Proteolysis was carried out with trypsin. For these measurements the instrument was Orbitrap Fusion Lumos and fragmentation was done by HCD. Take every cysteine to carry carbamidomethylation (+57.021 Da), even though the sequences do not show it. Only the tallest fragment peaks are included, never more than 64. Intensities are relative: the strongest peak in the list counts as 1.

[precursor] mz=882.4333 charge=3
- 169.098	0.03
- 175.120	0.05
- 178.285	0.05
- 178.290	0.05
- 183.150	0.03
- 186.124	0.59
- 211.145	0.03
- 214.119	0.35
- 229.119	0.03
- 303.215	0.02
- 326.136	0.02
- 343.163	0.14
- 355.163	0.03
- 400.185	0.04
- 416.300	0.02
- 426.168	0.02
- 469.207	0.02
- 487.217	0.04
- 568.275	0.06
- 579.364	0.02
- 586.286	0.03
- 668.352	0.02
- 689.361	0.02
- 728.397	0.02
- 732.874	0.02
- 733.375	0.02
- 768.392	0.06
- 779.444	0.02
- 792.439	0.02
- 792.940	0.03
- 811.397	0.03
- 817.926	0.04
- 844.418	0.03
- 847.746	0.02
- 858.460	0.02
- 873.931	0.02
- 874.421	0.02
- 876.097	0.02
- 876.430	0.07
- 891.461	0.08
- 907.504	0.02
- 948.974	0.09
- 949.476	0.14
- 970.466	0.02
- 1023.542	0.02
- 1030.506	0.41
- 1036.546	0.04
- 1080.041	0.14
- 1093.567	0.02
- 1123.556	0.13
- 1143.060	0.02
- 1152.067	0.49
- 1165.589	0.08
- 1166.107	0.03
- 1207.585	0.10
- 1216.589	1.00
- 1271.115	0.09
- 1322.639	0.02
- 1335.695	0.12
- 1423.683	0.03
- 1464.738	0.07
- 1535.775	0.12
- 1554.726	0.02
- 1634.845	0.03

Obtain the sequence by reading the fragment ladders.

A neutral mass of 2644.278 Da follows from the precursor at m/z 882.4333 with charge 3+.

y-ion ladder, read starting at the C-terminus, from H2O plus a proton (19.018):
y1 175.120: +156.102 = R
y2 303.215: +128.095 = K
y3 416.300: +113.085 = L/I
y4 579.364: +163.064 = Y
y6 779.444: +200.080 = a gap that may be A + E (this step gives no order)
y7 907.504: +128.060 = Q
y8 1036.546: +129.042 = E
y9 1165.589: +129.043 = E
y11 1335.695: +170.106 = a gap that may be A + V, or G + L/I (this step gives no order)
y12 1464.738: +129.043 = E
y13 1535.775: +71.037 = A
y14 1634.845: +99.070 = V
Beyond the last y ion, up to the whole peptide (MH+): 1010.44 = a gap, left open

In the b series, reading runs from the N-terminus and begins at a proton (1.007):
b2 214.119: +213.112 = a gap that may be G + R, or N + V (this step gives no order)
b3 343.163: +129.044 = E
b4 400.185: +57.022 = G
b5 487.217: +87.032 = S
b6 586.286: +99.069 = V

Given the precursor mass, the b ion at 586.286 and the y ion at 1634.845 break bonds that are 425.16 apart: a gap, left open

Partial sequence: {213.112}EGSV{425.16}VAE{170.106}EEQ{200.080}YLKR. L = Leu or Ile.

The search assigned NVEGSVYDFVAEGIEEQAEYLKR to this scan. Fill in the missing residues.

213.112 = NV (calculated 213.111)
425.16 = YDF (calculated 425.159)
170.106 = GI (calculated 170.106)
200.080 = AE (calculated 200.080)
Total: 2644.266 Da calculated, 2644.278 Da from the precursor.

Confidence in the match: very high, 99%
Labelled peaks:
m/z 175.12: y1
m/z 303.22: y2
m/z 416.30: y3
m/z 579.36: y4
m/z 779.44: y6
m/z 907.50: y7
m/z 1036.55: y8
m/z 1165.59: y9
m/z 1335.70: y11
m/z 668.35: y11 2+
m/z 1464.74: y12
m/z 732.87: y12 2+
m/z 1535.78: y13
m/z 768.39: y13 2+
m/z 1634.85: y14
m/z 817.93: y14 2+
m/z 891.46: y15 2+
m/z 948.97: y16 2+
m/z 1030.51: y17 2+
m/z 1080.04: y18 2+
m/z 1123.56: y19 2+
m/z 1152.07: y20 2+
m/z 1216.59: y21 2+
m/z 811.40: y21 3+
m/z 844.42: y22 3+
m/z 214.12: b2
m/z 343.16: b3
m/z 400.19: b4
m/z 487.22: b5
m/z 586.29: b6
m/z 1143.06: y20-H2O 2+
m/z 1207.59: y21-H2O 2+
m/z 326.14: b3-NH3
m/z 469.21: b5-H2O
m/z 568.28: b6-H2O
m/z 186.12: a2
m/z 876.43: prec-H2O 3+
m/z 229.12: internal VE
m/z 426.17: internal YDF
m/z 733.38: y12 2+ 13C
m/z 949.48: y16 2+ 13C